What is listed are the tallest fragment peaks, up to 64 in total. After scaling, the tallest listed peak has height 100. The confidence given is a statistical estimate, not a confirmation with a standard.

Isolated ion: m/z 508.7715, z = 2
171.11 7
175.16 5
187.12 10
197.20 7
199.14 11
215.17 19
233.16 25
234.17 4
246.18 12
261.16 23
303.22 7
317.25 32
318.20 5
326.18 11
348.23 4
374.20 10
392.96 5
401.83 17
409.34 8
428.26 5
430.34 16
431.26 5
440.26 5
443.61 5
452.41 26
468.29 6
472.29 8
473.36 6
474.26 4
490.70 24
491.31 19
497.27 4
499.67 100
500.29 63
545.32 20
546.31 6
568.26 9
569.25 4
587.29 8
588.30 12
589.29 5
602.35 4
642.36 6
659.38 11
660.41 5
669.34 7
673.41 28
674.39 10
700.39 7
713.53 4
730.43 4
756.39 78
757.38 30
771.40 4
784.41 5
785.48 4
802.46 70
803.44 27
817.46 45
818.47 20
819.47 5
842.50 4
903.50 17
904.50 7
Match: ITEQDIAAR - very high
Modifications: none | Calculated monoisotopic mass: 1015.5298 Da | Precursor error: -1.4 ppm | Bond coverage: 8 of 8 | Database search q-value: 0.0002 | From protein: RNB domain-containing protein (CHLRE_03g208100v5, A0A2K3DYW2) | Location: 470-478 | Measured neutral mass: 1015.528 Da | Residues whose order the peaks leave open: none
Ions assigned: 175.16 = y1, 187.12 = a2, 197.20 = b2-H2O, 215.17 = b2, 246.18 = y2, 317.25 = y3, 326.18 = b3-H2O, 401.83 = y7^2+, 430.34 = y4, 431.26 = y4 isotope, 452.41 = y8^2+, 472.29 = b4, 499.67 = precursor-H2O^2+, 545.32 = y5, 546.31 = y5 isotope, 587.29 = b5, 673.41 = y6, 674.39 = y6 isotope, 700.39 = b6, 771.40 = b7, 784.41 = y7-H2O, 802.46 = y7, 803.44 = y7 isotope, 842.50 = b8, 903.50 = y8, 904.50 = y8 isotope

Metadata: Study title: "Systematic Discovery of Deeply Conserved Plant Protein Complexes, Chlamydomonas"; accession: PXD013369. The sample is from Chlamydomonas reinhardtii. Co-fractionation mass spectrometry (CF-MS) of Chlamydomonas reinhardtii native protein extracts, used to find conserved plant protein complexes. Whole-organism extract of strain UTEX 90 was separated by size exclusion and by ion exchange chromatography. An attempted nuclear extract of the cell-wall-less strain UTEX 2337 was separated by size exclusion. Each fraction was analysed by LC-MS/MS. The sample: run type: fraction series; strain: UTEX 2337 (cell wall-less); material: whole cells; extract: nuclear extract (CelLytic PN kit); method: size exclusion fractionation (BioSep-SEC-s4000), Orbitrap Fusion; fraction: 27. Enzymatic digestion was performed using trypsin. Fragment tolerance: 0.5 m/z.